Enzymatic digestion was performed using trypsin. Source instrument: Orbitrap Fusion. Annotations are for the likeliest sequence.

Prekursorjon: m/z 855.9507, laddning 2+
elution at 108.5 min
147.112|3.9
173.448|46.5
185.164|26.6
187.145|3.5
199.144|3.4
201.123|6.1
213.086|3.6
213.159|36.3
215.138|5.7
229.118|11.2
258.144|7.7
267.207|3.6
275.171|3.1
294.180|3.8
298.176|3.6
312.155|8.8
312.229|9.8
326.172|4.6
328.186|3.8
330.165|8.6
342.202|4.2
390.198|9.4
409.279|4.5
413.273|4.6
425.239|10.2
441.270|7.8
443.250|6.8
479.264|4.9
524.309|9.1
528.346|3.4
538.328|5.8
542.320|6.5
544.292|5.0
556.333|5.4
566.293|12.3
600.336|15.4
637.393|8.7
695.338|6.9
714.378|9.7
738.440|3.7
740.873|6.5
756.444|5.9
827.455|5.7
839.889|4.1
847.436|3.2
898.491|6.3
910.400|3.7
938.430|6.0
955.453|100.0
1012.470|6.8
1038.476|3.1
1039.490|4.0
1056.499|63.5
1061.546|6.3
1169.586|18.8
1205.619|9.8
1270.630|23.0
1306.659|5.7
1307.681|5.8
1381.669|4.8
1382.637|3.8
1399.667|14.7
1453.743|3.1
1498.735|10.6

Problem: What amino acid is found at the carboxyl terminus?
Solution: Residue: lysine (K).

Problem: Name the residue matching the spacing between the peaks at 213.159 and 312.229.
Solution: The distance between the peaks is 99.070, which fits the residue mass of valine (V), 99.068.

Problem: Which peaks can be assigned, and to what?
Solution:
147.112  y1 +K
294.180  y2 +F
479.264  y4 +NA
566.293  y5 +S
695.338  y6 +E
955.453  y8 +PY
1056.499  y9 +T
1169.586  y10 +L
1270.630  y11 +T
1399.667  y12 +E
1498.735  y13 +V
213.159  b2 +LV
312.229  b3 +V
441.270  b4 +E
542.320  b5 +T
756.444  b7 +LT
938.430  y8-NH3
1038.476  y9-H2O
1039.490  y9-NH3
1381.669  y12-H2O
1382.637  y12-NH3
740.873  y13-H2O^2+
524.309  b5-H2O
637.393  b6-H2O
738.440  b7-H2O
185.164  a2
413.273  a4
847.436  p-NH3^2+
187.145  TL-CO internal
199.144  VV internal
201.123  VE-CO internal
215.138  TL internal
229.118  VE internal
312.155  VET-H2O internal
328.186  VVE internal
330.165  VET internal
443.250  VETL internal

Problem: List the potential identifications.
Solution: LVVETLTPYESNAFK
Assignment confidence: 99%

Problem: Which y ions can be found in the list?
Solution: y1, y2, y4, y5, y6, y8, y9, y10, y11, y12 and y13.